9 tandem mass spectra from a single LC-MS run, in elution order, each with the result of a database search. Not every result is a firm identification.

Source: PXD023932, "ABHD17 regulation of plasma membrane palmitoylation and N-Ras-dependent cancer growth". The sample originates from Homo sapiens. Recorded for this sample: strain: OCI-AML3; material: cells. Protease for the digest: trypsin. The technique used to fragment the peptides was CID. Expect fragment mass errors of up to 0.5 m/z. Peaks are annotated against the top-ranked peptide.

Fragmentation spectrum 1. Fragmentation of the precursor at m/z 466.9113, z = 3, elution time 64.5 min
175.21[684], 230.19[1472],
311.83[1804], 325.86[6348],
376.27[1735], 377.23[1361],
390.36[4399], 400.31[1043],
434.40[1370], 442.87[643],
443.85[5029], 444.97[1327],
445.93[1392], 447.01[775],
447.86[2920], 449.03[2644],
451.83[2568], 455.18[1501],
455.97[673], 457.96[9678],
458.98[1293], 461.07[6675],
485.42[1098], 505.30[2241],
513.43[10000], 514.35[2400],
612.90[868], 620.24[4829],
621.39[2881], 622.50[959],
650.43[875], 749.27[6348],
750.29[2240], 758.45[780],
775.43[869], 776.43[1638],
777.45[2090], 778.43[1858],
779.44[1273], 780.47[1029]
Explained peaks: 175.21 y_1; 505.30 y_4; 620.24 y_5; 749.27 y_6; 443.85 y_7(2+); 400.31 b_2; 513.43 b_3; 650.43 b_4; 325.86 b_4(2+); 390.36 b_5(2+); 447.86 b_6(2+); 612.90 b_9(2+); 485.42 a_3; 461.07 prec-H2O(3+); 514.35 b_3 isotope; 750.29 y_6 isotope
Assignment: (tmt)-LGIHEDST(fo)NR, 0.55; else (tmt)-LGIHEDS(fo)TNR, 0.30
Too few site-determining ions to place the modification firmly.
Protein's organism: Homo sapiens

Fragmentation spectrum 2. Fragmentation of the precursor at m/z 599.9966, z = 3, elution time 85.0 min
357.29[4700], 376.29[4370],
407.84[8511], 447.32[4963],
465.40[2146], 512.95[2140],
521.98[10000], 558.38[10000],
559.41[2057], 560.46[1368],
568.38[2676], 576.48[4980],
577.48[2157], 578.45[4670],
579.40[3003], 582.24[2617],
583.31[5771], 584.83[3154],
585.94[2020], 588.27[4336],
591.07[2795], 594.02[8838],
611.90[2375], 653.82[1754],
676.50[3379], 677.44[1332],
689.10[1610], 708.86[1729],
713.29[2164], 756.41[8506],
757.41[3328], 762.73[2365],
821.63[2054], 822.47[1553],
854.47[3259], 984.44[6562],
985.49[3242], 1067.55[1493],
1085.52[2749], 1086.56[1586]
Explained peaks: 376.29 y_1; 447.32 y_2; 576.48 y_3; 713.29 y_4; 357.29 y_4(2+); 407.84 y_5(2+); 465.40 y_6(2+); 521.98 y_7(2+); 756.41 b_5; 984.44 b_7; 1085.52 b_8; 611.90 b_9(2+); 676.50 b_10(2+); 512.95 y_7-H2O(2+); 1067.55 b_8-H2O; 594.02 prec-H2O(3+); 577.48 y_3 isotope; 757.41 b_5 isotope; 985.49 b_7 isotope; 1086.56 b_8 isotope
Assignment: (tmt)-QSPVDIDTHT(fo)AK(tmt), 0.90
Theoretical neutral mass: 1796.9674 Da
Protein's organism: Homo sapiens

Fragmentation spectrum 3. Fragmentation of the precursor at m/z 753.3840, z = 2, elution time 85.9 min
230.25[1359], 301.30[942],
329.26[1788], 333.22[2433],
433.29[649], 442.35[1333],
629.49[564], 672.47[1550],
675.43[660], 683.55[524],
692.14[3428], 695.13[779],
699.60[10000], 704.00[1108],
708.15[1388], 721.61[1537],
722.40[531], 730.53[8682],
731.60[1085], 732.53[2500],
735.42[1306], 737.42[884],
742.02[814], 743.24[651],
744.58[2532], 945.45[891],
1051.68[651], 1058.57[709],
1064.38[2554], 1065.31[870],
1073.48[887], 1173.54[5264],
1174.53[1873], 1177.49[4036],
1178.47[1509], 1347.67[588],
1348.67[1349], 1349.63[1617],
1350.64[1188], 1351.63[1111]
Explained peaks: 333.22 y_3; 675.43 y_6; 1064.38 y_10; 1177.49 y_11; 329.26 b_1; 442.35 b_2; 945.45 b_7; 1058.57 b_8; 1173.54 b_9; 301.30 a_1; 744.58 prec-H2O(2+); 1065.31 y_10 isotope; 1174.53 b_9 isotope; 1178.47 y_11 isotope
Assignment: (tmt)-VIGS(fo)GC(cam)NLDSAR, 0.85
Theoretical neutral mass: 1504.7507 Da

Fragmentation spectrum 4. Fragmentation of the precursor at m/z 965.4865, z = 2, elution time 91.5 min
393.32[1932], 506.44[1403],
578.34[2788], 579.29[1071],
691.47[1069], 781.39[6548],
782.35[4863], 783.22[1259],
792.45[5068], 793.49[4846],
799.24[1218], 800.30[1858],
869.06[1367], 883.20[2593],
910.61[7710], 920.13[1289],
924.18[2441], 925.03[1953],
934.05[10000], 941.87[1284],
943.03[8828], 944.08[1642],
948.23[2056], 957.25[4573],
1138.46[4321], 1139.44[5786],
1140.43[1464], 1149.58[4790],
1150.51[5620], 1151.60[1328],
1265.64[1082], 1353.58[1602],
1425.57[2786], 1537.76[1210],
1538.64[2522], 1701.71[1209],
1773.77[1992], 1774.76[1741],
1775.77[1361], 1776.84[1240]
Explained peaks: 578.34 y_3; 691.47 y_4; 792.45 y_5; 1149.58 y_8; 1537.76 y_11; 393.32 b_1; 506.44 b_2; 781.39 b_4; 1138.46 b_7; 579.29 y_3 isotope
Assignment: (tmt)-YIC(cam)DNQDTIS(fo)SK(tmt), 0.50; else (tmt)-YIC(cam)DNQDTISS(fo)K(tmt), 0.35
Too few site-determining ions to place the modification firmly.
Protein's organism: Bos taurus

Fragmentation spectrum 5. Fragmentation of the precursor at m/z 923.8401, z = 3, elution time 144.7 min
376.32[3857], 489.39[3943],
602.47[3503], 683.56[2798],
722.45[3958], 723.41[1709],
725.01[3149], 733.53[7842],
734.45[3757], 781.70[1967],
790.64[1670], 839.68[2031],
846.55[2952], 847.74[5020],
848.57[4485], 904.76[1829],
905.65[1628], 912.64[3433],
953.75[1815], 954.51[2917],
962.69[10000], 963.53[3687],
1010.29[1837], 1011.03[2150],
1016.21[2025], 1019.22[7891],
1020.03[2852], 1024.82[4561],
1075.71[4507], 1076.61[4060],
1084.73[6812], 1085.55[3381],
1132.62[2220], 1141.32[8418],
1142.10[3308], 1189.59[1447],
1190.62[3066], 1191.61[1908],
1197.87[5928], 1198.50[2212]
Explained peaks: 376.32 y_1; 489.39 y_2; 602.47 y_3; 733.53 y_4; 846.55 y_5; 1075.71 y_7; 1190.62 y_8; 1024.82 y_16(2+); 722.45 b_4; 683.56 b_10(2+); 790.64 b_12(2+); 904.76 b_14(2+); 962.69 b_15(2+); 1019.22 b_16(2+); 1084.73 b_17(2+); 1141.32 b_18(2+); 1197.87 b_19(2+); 725.01 b_11-H2O(2+); 781.70 b_12-H2O(2+); 953.75 b_15-H2O(2+); 1010.29 b_16-H2O(2+); 723.41 b_4 isotope; 734.45 y_4 isotope; 1191.61 y_8 isotope
Assignment: (tmt)-IIT(fo)HPNFNGNTLDNDIMLIK(tmt), 0.75; else (tmt)-IITHPNFNGNT(fo)LDNDIMLIK(tmt), 0.05
Too few site-determining ions to place the modification firmly.

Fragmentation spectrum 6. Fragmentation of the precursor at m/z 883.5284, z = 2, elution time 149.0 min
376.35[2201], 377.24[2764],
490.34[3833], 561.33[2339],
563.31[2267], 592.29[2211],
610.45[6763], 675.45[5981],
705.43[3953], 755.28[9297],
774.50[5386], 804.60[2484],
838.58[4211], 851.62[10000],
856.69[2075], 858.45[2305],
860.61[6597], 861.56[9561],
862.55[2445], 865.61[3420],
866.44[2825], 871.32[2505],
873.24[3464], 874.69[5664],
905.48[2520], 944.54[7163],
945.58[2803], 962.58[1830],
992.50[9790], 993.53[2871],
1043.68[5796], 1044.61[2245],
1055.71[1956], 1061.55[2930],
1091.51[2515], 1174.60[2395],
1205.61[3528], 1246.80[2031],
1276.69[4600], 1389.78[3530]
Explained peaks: 376.35 y_1; 592.29 y_3; 705.43 y_4; 804.60 y_5; 905.48 y_6; 992.50 y_7; 1091.51 y_8; 1205.61 y_9; 1276.69 y_10; 1389.78 y_11; 377.24 b_1; 490.34 b_2; 561.33 b_3; 675.45 b_4; 774.50 b_5; 861.56 b_6; 962.58 b_7; 1061.55 b_8; 1174.60 b_9; 944.54 b_7-H2O; 874.69 prec-H2O(2+); 862.55 b_6 isotope; 945.58 b_7-H2O isotope; 993.53 y_7 isotope
Assignment: (tmt)-FLANVSTVLT(fo)SK(tmt), 0.45; else (tmt)-FLANVSTVLTS(fo)K(tmt), 0.45
Too few site-determining ions to place the modification firmly.
Protein's organism: Bos taurus

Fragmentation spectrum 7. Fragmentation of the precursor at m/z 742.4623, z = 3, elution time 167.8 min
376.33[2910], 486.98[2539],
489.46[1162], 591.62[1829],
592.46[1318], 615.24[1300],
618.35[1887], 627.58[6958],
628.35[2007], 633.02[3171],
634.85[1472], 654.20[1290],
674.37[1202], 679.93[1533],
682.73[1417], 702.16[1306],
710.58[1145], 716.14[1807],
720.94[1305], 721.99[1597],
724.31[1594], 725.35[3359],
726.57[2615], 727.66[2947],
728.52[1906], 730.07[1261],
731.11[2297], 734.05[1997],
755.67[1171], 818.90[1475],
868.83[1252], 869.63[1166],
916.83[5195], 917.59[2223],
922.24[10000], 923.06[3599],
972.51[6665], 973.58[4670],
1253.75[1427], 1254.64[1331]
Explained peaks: 376.33 y_1; 489.46 y_2; 618.35 y_3; 755.67 y_12(2+); 710.58 b_11-H2O(2+); 916.83 b_15-H2O(2+); 486.98 y_7(2+) or b_6(2+); 627.58 y_10(2+) or b_9(2+); 868.83 b_14(2+) or y_14(2+); 972.51 y_7 or b_6; 1253.75 b_9 or y_10
Assignment: (tmt)-LFLLQQPLAPSGLT(fo)LK(tmt), 0.85
Theoretical neutral mass: 2224.3601 Da
Protein's organism: Homo sapiens

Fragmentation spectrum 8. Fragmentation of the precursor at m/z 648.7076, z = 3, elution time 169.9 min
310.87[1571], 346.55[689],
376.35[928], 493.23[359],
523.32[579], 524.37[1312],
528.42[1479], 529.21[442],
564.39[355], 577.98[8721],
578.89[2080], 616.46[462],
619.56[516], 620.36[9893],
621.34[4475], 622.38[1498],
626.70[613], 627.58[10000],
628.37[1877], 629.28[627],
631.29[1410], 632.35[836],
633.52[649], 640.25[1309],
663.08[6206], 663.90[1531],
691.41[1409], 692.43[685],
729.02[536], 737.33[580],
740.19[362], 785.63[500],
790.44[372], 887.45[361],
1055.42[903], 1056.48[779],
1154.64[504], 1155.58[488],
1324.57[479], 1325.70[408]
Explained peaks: 376.35 y_1; 523.32 y_2; 620.36 y_3; 310.87 y_3(2+); 691.41 y_4; 790.44 y_5; 740.19 b_4; 887.45 b_5; 1055.42 b_7; 528.42 b_7(2+); 1154.64 b_8; 577.98 b_8(2+); 627.58 b_9(2+); 1324.57 b_10; 663.08 b_10(2+); 621.34 y_3 isotope; 692.43 y_4 isotope; 1325.70 b_10 isotope
Assignment: (tmt)-TFFS(fo)FPAVVAPFK(tmt), 0.50; else (tmt)-T(fo)FFSFPAVVAPFK(tmt), 0.35
Too few site-determining ions to place the modification firmly.
Protein's organism: Homo sapiens

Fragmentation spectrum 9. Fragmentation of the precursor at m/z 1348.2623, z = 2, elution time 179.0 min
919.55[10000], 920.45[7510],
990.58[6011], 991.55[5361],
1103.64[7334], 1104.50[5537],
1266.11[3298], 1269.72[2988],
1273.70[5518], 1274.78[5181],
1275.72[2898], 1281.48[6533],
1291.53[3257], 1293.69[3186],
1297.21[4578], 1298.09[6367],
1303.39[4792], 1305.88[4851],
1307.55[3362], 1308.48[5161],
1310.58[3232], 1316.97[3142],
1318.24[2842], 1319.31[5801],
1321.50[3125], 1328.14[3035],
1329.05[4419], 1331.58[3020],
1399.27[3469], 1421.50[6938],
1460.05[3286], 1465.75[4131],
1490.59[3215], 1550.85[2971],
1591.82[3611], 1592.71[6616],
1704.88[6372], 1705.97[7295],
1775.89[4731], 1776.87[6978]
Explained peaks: 919.55 y_5; 990.58 y_6; 1103.64 y_7; 1273.70 y_9; 1591.82 b_12; 1704.88 b_13; 1775.89 b_14; 920.45 y_5 isotope; 1104.50 y_7 isotope; 1274.78 y_9 isotope; 1705.97 b_13 isotope
Assignment: (tmt)-YC(cam)IGLNETQLGIIAPFWLK(tmt) isolated at M+1, 0.90
Theoretical neutral mass: 2693.5021 Da
Protein's organism: Homo sapiens